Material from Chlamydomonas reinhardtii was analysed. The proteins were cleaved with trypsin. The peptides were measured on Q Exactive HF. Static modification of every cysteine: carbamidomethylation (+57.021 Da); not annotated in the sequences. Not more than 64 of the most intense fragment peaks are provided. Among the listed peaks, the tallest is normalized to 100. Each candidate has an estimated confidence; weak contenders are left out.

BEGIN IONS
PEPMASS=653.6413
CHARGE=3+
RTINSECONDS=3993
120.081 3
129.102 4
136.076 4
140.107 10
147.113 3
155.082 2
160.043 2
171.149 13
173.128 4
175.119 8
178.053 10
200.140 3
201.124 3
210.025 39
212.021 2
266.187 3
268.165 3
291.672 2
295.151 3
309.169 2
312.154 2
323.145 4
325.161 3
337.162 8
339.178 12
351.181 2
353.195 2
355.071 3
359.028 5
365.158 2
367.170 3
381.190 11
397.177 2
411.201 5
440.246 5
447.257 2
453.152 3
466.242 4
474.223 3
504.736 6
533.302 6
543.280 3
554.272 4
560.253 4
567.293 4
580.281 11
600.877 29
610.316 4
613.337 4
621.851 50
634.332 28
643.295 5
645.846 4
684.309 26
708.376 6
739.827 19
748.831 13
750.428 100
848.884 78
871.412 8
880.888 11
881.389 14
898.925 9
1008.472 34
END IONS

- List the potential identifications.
  VVSIEM(ox)FEHM(diox)KNYQR
Est. probability: 90%
Not ruled out: -

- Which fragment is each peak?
  120.081 (imm(F)), 136.076 (imm(Y)), 171.149 (a2), 175.119 (y1), 268.165 (b3-H2O), 466.242 (y3), 504.736 (y7^2), 560.253 (y8-H2O^2), 580.281 (y4), 708.376 (y5), 871.412 (y6), 880.888 (y13^2), 881.389 (y13^2+i), 1008.472 (y7)

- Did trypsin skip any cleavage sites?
  The chain stayed uncut after K11, which makes 1.